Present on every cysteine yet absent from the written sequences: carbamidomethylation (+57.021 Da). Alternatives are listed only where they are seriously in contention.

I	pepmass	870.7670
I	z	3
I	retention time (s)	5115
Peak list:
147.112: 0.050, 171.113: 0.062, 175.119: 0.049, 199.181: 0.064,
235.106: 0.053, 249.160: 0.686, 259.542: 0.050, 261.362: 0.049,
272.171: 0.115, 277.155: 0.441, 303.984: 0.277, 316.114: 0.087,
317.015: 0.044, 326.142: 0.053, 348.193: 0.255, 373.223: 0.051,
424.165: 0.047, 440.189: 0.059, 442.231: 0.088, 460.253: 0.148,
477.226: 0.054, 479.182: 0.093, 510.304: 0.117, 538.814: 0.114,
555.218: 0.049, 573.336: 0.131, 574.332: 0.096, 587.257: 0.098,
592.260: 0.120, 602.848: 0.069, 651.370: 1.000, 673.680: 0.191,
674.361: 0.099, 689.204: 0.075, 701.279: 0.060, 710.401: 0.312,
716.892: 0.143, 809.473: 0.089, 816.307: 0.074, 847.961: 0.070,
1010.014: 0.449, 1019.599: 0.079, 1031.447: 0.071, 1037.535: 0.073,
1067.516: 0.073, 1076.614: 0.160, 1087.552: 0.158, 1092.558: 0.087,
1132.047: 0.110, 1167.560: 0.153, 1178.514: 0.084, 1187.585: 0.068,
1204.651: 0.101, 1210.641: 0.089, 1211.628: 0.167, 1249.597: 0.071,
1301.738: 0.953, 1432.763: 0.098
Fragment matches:
175.12	y1 +R
272.17	y2 +P
373.22	y3 +T
460.25	y4 +S
573.34	y5 +L
710.40	y6 +H
809.47	y7 +V
1019.60	y9 +PL
510.30	y9(2+)
1076.61	y10 +G
538.81	y10(2+)
574.33	y11(2+) +A
602.85	y12(2+) +G
1301.74	y13 +P
651.37	y13(2+)
1432.76	y14 +M
716.89	y14(2+)
1010.01	y19(2+)
1067.52	y20(2+) +D
1132.05	y21(2+) +E
1167.56	y22(2+) +A
277.16	b2 +IY
348.19	b3 +A
477.23	b4 +E
592.26	b5 +D
1031.45	b9
1178.51	b10 +F
249.16	a2
235.11	internal YA
316.11	internal AED
440.19	internal PNNN
587.26	internal PNNNF
Peptide: IYAEDPNNNFMPGAGPLVHLSTPR
P(correct): 99%
PTMs: none
Formula: C116H176N32O35S
Calculated monoisotopic mass: 2609.2697 Da
Precursor error: +3.6 ppm
Intensity explained: 74%
Bonds covered: 18 of 23
Protein: Methylcrotonoyl-CoA carboxylase subunit alpha, mitochondrial (MCCC1, E1BGC1)
Position in protein: 410-433
Neutral mass: 2609.279 Da

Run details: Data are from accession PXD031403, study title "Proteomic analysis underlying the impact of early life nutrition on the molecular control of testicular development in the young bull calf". Species sampled: Bos taurus. Recorded for this sample: material: testes parenchyma. The proteins underwent trypsin digestion. MS2 spectra: HCD, acquired on Q Exactive.